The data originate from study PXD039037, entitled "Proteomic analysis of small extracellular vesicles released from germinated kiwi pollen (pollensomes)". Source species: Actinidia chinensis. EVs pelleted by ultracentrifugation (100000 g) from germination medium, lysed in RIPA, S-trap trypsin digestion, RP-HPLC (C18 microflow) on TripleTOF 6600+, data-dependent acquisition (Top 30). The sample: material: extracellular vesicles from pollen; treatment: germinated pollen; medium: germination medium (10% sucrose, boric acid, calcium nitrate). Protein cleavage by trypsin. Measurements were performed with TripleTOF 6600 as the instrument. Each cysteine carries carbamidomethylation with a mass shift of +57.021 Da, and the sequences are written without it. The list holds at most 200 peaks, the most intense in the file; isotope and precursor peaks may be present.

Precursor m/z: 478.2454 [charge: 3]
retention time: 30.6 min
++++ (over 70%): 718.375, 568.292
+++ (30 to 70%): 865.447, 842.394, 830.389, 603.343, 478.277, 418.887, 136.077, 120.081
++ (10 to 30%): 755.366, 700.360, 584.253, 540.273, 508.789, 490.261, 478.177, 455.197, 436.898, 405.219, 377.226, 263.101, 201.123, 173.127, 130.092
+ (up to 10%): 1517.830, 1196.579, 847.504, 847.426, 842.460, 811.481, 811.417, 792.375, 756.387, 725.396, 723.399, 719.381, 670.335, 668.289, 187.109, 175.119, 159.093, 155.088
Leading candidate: HGPLYFDLNTGAK, good, 90%
Elemental formula: C66H97N17O19 | Matched intensity: 53% | Bonds covered: 5 of 12 | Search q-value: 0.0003
Assigned peaks: 568.292 -> b(5), 718.375 -> y(7), 120.081 -> F immonium, 865.447 -> y(8), 603.343 -> y(6), 136.077 -> Y immonium, 830.389 -> b(7), 201.123 -> y(2)-NH3, 405.219 -> b(4), 490.261 -> y(5), 700.360 -> y(7)-H2O, 719.381 -> y(7) iso1, 847.426 -> y(8)-H2O